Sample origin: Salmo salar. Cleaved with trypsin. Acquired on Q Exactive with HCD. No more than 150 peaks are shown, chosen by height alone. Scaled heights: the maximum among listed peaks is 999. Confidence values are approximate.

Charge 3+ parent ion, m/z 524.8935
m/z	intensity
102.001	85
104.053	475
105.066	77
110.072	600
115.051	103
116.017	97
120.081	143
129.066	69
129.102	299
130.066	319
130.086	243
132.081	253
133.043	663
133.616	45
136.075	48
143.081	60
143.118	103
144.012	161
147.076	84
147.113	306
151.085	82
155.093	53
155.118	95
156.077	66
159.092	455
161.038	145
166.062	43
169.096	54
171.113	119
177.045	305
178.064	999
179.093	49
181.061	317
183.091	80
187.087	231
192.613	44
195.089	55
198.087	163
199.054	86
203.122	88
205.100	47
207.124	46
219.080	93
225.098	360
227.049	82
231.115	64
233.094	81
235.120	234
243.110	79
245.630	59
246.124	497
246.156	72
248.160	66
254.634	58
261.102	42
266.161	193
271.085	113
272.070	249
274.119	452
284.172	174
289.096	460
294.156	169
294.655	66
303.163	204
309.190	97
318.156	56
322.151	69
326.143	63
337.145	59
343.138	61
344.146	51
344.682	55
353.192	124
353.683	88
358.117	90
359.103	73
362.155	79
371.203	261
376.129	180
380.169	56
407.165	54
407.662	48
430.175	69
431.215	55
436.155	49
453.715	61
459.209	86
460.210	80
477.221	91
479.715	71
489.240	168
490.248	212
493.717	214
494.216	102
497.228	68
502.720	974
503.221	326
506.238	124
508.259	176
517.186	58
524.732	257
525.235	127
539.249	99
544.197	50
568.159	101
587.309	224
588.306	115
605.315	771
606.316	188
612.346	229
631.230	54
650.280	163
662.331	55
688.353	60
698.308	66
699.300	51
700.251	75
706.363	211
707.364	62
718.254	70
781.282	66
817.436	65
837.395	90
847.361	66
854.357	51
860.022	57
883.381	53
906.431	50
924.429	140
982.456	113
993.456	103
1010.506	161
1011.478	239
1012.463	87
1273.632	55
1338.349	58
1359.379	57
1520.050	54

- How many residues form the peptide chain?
  13 residues.

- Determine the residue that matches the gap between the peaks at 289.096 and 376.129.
  A gap of 87.033 fits serine (S), residue mass 87.032.

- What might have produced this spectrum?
  1. C(cam)QSWSSMTPHSHK (0.99)

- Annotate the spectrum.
  605.32 → y5
133.04 → a1
110.07 → H immonium
246.12 → y4-NH3²⁺
104.05 → M immonium
289.10 → b2
159.09 → W immonium
274.12 → int. SW
225.10 → int. HS
147.11 → y1
129.10 → y1-H2O
371.20 → y3
272.07 → b2-NH3
130.09 → y1-NH3
1011.48 → y9
235.12 → int. PH
587.31 → y5-H2O
490.25 → y4-H2O
706.36 → y6
303.16 → y5²⁺
266.16 → y2-H2O
606.32 → y5 M+1
376.13 → b3
508.26 → y4
284.17 → y2
294.16 → y5-H2O²⁺
924.43 → y8
506.24 → y9²⁺
353.19 → y3-H2O
271.09 → b2-H2O
993.46 → y9-H2O
219.08 → int. SM
837.40 → y7
358.12 → b3-H2O
353.68 → y6²⁺
459.21 → int. PHSH
233.09 → int. MT
362.16 → int. HSH
359.10 → b3-NH3
718.25 → b6-H2O
322.15 → int. PHS
497.23 → y9-H2O²⁺
294.66 → y5-H2O²⁺ M+1
698.31 → y12-NH3²⁺
707.36 → y6 M+1
453.72 → y8-H2O²⁺
688.35 → y6-H2O
245.63 → y4-H2O²⁺
254.63 → y4²⁺
344.68 → y6-H2O²⁺
631.23 → b5-H2O
344.15 → int. HSH-H2O
544.20 → b4-H2O
906.43 → y8-H2O
205.10 → int. MT-CO
207.12 → int. PH-CO
261.10 → a2

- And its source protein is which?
  Plasminogen (plg, A0A1S3S8H0), residues 390 to 402.

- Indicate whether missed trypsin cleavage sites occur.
  No missed cleavages.

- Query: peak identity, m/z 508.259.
  The peak at m/z 508.259 belongs to y4, i.e. the last 4 residues (HSHK), charge 1+.

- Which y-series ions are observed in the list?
  y1, y2, y3, y4, y5, y6, y7, y8 and y9.